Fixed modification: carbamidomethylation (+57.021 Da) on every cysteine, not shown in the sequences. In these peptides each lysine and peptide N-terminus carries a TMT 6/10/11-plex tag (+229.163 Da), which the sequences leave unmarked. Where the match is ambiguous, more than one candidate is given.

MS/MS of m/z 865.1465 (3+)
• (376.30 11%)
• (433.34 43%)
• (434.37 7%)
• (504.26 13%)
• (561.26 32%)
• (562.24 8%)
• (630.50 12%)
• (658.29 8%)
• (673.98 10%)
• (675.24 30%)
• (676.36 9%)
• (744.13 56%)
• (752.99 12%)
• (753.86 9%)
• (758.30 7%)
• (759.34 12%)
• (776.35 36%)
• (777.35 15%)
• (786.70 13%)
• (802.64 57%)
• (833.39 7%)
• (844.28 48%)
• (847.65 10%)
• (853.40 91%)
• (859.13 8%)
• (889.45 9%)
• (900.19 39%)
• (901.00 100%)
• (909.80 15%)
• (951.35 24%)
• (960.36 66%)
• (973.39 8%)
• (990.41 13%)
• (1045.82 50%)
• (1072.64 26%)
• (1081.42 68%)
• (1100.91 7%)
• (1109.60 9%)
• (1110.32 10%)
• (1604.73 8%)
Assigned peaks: 376.30 is y1, 433.34 is y2, 434.37 is y2+i, 504.26 is y3, 561.26 is y4, 562.24 is y4+i, 630.50 is b9^2, 658.29 is y5-NH3, 673.98 is b10^2, 675.24 is y5, 676.36 is y5+i, 744.13 is b12-H2O^2, 752.99 is b12^2, 759.34 is y6-NH3, 776.35 is y6, 777.35 is y6+i, 802.64 is b13^2, 853.40 is b14^2, 859.13 is parent-H2O^3, 889.45 is y7, 951.35 is b16-H2O^2 or b16-NH3^2, 960.36 is b16^2, 973.39 is y8-NH3, 990.41 is y8, 1045.82 is b18^2, 1081.42 is b19^2, 1109.60 is b20^2
Candidate sequences:
* LVTTNDCILSSAVTLTNGAGK | 90%
Formula: C105[13C]8H195N27[15N]2O37S
Calculated mass: 2592.4198 Da
Precursor error: -0.8 ppm
Intensity explained: 71%
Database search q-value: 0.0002
From protein: Protein phosphatase 1 regulatory subunit 21 (Ppp1r21, Q3TDD9)
Residues: 462-482
Protein's organism: Mus musculus
Measured neutral mass: 2592.418 Da
Order taken from the database: L1-L9, S11-A12

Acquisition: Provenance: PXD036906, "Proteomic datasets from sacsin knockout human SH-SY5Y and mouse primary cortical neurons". Taxon: Mus musculus. The protein sample was treated with trypsin for digestion. MS/MS fragmentation: CID. The fragment scans are low resolution (about ±0.5 m/z).